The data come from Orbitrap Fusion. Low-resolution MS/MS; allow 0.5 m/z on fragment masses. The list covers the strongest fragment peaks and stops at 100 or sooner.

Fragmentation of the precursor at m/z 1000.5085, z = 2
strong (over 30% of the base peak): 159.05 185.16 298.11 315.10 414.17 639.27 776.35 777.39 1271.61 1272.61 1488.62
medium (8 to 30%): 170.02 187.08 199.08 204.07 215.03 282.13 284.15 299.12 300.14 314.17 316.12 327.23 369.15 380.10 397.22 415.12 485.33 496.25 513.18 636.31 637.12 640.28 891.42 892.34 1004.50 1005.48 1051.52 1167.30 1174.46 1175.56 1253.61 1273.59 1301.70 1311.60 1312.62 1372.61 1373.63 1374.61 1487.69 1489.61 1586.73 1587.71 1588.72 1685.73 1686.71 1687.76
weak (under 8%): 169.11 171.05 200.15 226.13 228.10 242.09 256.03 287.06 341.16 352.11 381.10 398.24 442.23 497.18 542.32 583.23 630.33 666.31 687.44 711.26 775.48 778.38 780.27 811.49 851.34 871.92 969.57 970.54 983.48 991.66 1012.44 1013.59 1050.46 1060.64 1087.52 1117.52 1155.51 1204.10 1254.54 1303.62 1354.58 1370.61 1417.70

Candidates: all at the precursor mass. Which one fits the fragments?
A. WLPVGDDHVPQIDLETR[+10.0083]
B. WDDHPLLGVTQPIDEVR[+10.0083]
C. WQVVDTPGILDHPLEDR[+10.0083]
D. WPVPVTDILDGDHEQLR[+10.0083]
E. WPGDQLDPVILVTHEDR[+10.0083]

Answer: C

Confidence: very high, 99%
Annotated peaks: 185.16 y1, 282.13 y2-H2O, 287.06 a2, 298.11 b2-NH3, 300.14 y2, 315.10 b2, 397.22 b3-NH3, 414.17 b3, 415.12 b3 M+1, 485.33 a4, 496.25 b4-NH3, 513.18 b4, 542.32 y4, 636.31 y11++, 639.27 y5, 640.28 y5 M+1, 711.26 b6-H2O, 776.35 y6, 777.39 y6 M+1, 891.42 y7, 991.66 p-H2O++, 1004.50 y8, 1005.48 y8 M+1, 1117.52 y9, 1174.46 y10, 1175.56 y10 M+1, 1253.61 y11-H2O, 1271.61 y11, 1272.61 y11 M+1, 1354.58 y12-H2O, 1372.61 y12, 1373.63 y12 M+1, 1487.69 y13, 1586.73 y14, 1587.71 y14 M+1, 1685.73 y15, 1686.71 y15 M+1